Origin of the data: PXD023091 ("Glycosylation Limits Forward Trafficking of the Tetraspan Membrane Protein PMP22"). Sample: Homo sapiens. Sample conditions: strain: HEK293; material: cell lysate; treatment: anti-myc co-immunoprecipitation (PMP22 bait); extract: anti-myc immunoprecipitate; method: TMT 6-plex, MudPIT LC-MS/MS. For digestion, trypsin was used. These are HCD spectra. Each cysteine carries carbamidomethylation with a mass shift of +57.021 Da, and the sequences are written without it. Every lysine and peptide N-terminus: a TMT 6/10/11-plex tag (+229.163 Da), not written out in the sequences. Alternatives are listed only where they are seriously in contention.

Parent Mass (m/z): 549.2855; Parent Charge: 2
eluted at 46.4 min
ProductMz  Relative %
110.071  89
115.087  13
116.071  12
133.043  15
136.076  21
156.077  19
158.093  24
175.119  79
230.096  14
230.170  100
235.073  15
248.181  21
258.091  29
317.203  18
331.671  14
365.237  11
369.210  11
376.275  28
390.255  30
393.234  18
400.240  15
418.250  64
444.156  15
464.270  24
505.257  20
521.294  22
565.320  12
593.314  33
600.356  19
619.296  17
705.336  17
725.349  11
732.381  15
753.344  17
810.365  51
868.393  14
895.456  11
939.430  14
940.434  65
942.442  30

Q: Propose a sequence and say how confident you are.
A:
1. YAECGLR, 0.99

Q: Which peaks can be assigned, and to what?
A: 175.119 y1; 505.257 y4; 705.336 y6; 393.234 b1; 464.270 b2; 593.314 b3; 753.344 b4; 810.365 b5; 158.093 y1-17; 365.237 a1; 565.320 a3; 725.349 a4; 133.043 imm(C(cam)); 136.076 imm(Y); 230.170 cleaved tag

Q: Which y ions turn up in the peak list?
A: y1, y4 and y6.

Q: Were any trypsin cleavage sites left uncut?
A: Missed sites: 0.

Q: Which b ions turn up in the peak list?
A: b1, b2, b3, b4 and b5.

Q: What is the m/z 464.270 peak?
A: m/z 464.270 = b2; the first 2 residues (YA), charge 1+.